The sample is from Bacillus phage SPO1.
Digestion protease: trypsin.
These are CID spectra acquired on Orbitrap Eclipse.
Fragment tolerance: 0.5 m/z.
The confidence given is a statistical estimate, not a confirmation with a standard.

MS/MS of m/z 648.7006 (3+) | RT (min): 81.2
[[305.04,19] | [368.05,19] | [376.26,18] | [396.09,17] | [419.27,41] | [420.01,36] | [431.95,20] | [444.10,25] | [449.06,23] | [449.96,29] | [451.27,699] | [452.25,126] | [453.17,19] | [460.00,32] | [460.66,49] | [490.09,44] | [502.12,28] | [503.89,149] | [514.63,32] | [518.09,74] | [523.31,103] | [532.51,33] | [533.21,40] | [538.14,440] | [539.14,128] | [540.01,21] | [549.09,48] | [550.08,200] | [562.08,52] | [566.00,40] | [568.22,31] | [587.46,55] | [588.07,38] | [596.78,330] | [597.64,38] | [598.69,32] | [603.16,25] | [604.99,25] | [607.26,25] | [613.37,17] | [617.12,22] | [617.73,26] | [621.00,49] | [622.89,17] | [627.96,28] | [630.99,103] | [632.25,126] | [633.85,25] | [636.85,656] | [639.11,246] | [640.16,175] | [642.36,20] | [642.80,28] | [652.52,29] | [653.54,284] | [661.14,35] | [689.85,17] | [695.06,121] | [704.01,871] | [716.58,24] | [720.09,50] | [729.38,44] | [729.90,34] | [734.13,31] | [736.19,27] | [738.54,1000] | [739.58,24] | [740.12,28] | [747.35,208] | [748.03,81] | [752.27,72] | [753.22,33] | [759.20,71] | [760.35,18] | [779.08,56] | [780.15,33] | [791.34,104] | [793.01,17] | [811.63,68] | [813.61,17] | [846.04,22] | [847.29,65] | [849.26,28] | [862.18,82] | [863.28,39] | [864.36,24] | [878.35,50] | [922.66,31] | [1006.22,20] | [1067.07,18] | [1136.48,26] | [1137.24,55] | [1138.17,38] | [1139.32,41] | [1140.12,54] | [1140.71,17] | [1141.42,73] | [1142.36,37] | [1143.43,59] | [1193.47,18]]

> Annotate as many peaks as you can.
451.27: y1 +K[TMTpro], 538.14: y2 +S, 639.11: y3 +T, 752.27: y4 +L, 607.26: b3 +[TMTpro]-SSQ, 720.09: b4 +L, 791.34: b5 +A, 862.18: b6 +A, 503.89: b8 2+ +GS, 596.78: b10 2+ +GE, 653.54: b11 2+ +L, 704.01: b12 2+ +T, 747.35: b13 2+ +S, 523.31: b9-H2O 2+, 738.54: b13-H2O 2+, 452.25: y1 13C, 539.14: y2 13C, 753.22: y4 13C

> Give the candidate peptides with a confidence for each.
[TMTpro]-SSQLAAGSGELTSK[TMTpro]
Probability: 99%

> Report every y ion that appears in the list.
y1, y2, y3 and y4.

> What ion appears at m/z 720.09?
mz=720.09; ion=b4; description=the first 4 residues (SSQL), charge 1+